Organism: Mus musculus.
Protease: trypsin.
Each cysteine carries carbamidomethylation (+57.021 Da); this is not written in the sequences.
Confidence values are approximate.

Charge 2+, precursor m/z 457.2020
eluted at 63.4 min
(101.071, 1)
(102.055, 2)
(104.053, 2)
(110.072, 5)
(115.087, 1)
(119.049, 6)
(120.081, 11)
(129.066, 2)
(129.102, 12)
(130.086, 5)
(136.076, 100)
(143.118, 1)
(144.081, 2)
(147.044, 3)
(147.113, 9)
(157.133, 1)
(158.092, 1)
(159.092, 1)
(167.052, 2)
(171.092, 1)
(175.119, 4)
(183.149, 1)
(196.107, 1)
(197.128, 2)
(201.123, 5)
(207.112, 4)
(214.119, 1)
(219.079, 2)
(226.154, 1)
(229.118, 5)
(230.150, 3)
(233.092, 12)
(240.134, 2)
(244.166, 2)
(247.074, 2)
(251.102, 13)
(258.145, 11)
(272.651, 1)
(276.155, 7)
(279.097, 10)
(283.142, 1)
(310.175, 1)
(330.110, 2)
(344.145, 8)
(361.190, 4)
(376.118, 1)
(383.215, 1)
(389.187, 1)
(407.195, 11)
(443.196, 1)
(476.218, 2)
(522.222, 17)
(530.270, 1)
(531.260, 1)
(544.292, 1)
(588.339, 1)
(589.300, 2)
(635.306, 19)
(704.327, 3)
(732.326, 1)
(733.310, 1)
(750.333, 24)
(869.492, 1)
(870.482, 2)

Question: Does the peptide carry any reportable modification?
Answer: Yes, namely formylation on T6.

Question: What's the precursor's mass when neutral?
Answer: 912.389 Da. Working: subtract the proton mass 1.00728 from the m/z, then multiply by 2.

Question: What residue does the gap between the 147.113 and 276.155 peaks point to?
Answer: The spacing comes out at 129.042. That corresponds to threonine (T) with formylation, residue mass 129.043.

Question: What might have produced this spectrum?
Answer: {"YDIDMT[+27.9949]K": 0.90}

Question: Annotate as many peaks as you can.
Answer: M immonium = 104.05 | y1-H2O = 129.10 | y1-NH3 = 130.09 | Y immonium = 136.08 | y1 = 147.11 | internal-DI-CO = 201.12 | internal-DM-CO = 219.08 | internal-DI = 229.12 | internal-DM = 247.07 | a2 = 251.10 | y2-H2O = 258.15 | y2 = 276.16 | b2 = 279.10 | internal-DID = 344.15 | internal-DMT[+27.9949] = 376.12 | y3-H2O = 389.19 | y3 = 407.20 | y4 = 522.22 | y5 = 635.31 | y6-H2O = 732.33 | y6-NH3 = 733.31 | y6 = 750.33

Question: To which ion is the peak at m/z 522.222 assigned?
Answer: You are looking at y4 at m/z 522.222, which corresponds to the last 4 residues (DMTK), charge 1+.

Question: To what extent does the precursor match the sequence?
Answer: Calculated m/z: 457.2022; error: -0.5 ppm.

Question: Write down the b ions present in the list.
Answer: b2.

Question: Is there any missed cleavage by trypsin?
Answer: The peptide contains none.